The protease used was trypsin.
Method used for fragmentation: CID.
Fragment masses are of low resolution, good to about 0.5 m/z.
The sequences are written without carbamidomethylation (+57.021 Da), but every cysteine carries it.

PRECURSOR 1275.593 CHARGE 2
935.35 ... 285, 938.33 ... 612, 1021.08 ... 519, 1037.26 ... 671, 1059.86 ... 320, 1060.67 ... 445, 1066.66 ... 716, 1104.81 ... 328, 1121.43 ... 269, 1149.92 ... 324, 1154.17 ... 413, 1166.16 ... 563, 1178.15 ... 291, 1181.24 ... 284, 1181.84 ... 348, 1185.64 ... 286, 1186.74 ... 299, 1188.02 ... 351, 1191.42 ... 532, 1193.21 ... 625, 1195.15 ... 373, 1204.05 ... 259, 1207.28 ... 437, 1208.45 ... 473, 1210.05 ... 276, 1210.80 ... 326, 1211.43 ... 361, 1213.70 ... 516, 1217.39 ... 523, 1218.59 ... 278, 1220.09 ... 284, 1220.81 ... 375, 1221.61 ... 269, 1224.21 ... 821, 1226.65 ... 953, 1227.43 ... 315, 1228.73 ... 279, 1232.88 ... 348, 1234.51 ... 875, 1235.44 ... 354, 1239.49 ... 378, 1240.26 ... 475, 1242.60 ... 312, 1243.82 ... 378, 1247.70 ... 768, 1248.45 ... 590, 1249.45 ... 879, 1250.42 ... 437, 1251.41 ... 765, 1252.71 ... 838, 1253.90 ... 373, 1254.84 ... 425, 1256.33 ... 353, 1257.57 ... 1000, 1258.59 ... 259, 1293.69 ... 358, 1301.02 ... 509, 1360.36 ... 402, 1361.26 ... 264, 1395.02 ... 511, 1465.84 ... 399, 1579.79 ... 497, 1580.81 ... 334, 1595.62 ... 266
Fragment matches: b13 1257.57; y9 1066.66; y8 938.33; y14 1579.79; y23++ 1240.26; y21++ 1154.17; y13 1465.84; y11 1293.69; y14 isotope 1580.81; b16-NH3 1595.62; b13 isotope 1258.59
Proposed peptide: AGDSTPEELANATQVQGDYM[Oxidation]PIAR
Estimated probability: 90%
Other contenders: -
Elemental formula: C106H168N30O41S
Theoretical neutral mass: 2549.1704 Da
Share of listed intensity explained: 18%
Backbone bonds with an ion: 7 of 23
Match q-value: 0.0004
Precursor neutral mass: 2549.171 Da
Residues whose order the peaks leave open: G2-D3, S4-A10, A12-T13, Q14-V15, G17-R24